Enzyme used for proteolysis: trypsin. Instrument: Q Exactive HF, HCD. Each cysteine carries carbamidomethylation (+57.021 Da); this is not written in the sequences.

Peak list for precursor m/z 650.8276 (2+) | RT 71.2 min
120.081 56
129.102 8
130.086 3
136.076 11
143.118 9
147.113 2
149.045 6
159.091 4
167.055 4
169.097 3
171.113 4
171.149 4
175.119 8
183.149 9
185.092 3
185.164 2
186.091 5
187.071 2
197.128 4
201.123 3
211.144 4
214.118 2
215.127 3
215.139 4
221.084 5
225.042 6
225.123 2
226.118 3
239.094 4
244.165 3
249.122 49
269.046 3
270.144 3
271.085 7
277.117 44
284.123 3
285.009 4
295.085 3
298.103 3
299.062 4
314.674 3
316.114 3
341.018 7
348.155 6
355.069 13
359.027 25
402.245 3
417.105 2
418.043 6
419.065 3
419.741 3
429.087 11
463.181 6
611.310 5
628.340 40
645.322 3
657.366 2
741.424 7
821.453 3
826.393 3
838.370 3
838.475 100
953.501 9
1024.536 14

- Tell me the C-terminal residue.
  R (arginine).

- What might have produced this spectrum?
  FEADPLPENIR - confident

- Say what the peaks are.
  y(7) at 838.475; imm. F at 120.081; a(2) at 249.122; b(2) at 277.117; y(5) at 628.340; y(9) at 1024.536; y(8) at 953.501; int PL-CO at 183.149; y(1) at 175.119; y(6) at 741.424; b(3) at 348.155; b(4) at 463.181; y(5)-NH3 at 611.310; int PL at 211.144; y(7)++ at 419.741; y(7)-NH3 at 821.453; int EAD-H2O at 298.103; y(5)++ at 314.674; int ADP at 284.123; int EAD at 316.114; y(3) at 402.245; int AD at 187.071

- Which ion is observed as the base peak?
  m/z 838.475 is due to y(7), that is, the last 7 residues (PLPENIR), charge 1+.

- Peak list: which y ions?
  y1, y3, y5, y6, y7, y8 and y9.